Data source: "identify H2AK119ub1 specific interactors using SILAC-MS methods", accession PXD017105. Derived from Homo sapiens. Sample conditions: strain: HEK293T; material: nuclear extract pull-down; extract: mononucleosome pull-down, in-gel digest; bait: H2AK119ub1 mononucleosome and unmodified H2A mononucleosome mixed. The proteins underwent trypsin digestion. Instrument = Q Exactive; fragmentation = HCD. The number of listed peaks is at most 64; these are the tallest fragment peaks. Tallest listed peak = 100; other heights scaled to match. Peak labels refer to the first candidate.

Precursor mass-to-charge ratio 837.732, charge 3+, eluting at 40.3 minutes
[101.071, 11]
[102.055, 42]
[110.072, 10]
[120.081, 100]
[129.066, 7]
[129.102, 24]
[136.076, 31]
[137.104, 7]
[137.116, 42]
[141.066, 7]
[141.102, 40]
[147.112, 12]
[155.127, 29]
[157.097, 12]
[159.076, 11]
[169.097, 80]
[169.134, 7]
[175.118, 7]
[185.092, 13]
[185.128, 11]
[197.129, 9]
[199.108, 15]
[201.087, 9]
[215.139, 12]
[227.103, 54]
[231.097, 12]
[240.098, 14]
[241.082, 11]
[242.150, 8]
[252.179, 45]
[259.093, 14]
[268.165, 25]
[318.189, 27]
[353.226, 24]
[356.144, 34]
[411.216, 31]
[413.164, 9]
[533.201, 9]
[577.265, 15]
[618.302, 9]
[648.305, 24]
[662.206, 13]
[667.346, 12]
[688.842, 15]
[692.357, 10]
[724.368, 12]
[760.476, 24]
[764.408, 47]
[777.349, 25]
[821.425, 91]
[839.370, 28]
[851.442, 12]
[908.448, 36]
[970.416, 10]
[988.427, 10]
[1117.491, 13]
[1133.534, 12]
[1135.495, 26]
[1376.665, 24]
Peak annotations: [(147.112, "y1"), (724.368, "y6"), (821.425, "y7"), (411.216, "y7(2+)"), (908.448, "y8"), (1376.665, "y12"), (688.842, "y12(2+)"), (169.097, "b2"), (268.165, "b3"), (988.427, "b10"), (1135.495, "b11"), (129.102, "y1-H2O"), (970.416, "b10-H2O"), (1117.491, "b11-H2O"), (141.102, "a2"), (157.097, "int. PS-CO"), (169.134, "int. PV-CO"), (185.092, "int. PS"), (197.129, "int. PV"), (199.108, "int. PE-CO"), (227.103, "int. PE"), (231.097, "int. EE-CO"), (241.082, "int. EE-H2O"), (259.093, "int. EE"), (356.144, "int. PEE"), (533.201, "int. PSTC(cam)S"), (101.071, "immonium Q"), (102.055, "immonium E"), (110.072, "immonium H"), (120.081, "immonium F")]
Plausible peptides:
  APVPSTC(cam)SSTFPEELSPPSH(cam)QAK (prob. 35%)
Observed mass: 2510.174 Da